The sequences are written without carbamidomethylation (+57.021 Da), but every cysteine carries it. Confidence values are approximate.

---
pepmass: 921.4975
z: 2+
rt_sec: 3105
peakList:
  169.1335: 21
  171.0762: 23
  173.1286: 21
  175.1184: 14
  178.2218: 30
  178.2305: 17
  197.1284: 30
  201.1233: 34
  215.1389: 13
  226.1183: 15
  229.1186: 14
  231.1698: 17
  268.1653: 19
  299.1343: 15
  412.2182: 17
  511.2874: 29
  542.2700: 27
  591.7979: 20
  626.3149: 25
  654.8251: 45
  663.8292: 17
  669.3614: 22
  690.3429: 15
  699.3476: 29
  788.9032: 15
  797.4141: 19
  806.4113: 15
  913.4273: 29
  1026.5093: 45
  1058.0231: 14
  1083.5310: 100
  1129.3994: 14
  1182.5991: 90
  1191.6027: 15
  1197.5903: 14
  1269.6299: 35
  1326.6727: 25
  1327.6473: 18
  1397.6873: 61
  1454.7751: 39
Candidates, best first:
#1 KGEPVSAEDLGVSGALTVL: very high
PTMs: none
Chemical formula: C80H136N20O29
Calculated mass: 1840.9782 Da
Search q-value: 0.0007
Cleavage: one end was not made by the enzyme
Order taken from the database: K1-P4, S6-A7, E8-D9, L16-T17, V18-L19
Peak identities: 169.1335 is internal-PV-CO, 173.1286 is internal-TV-CO, 197.1284 is internal-PV, 201.1233 is internal-TV, 215.1389 is internal-LT, 229.1186 is internal-DL, 231.1698 is y2, 412.2182 is b4, 511.2874 is b5, 542.2700 is b11^2, 591.7979 is b12^2, 626.3149 is b13-H2O^2, 654.8251 is b14-H2O^2, 663.8292 is b14^2, 669.3614 is b7, 690.3429 is b15-H2O^2, 699.3476 is b15^2, 797.4141 is b17-H2O^2, 806.4113 is b17^2, 913.4273 is b9, 1026.5093 is b10, 1083.5310 is b11, 1182.5991 is b12, 1269.6299 is b13, 1397.6873 is b15

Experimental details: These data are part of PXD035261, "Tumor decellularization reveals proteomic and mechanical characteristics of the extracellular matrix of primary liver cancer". Sample source (organism): Homo sapiens. Digestion protease: trypsin. The instrument in this experiment was Orbitrap Fusion Lumos; ions were fragmented by HCD.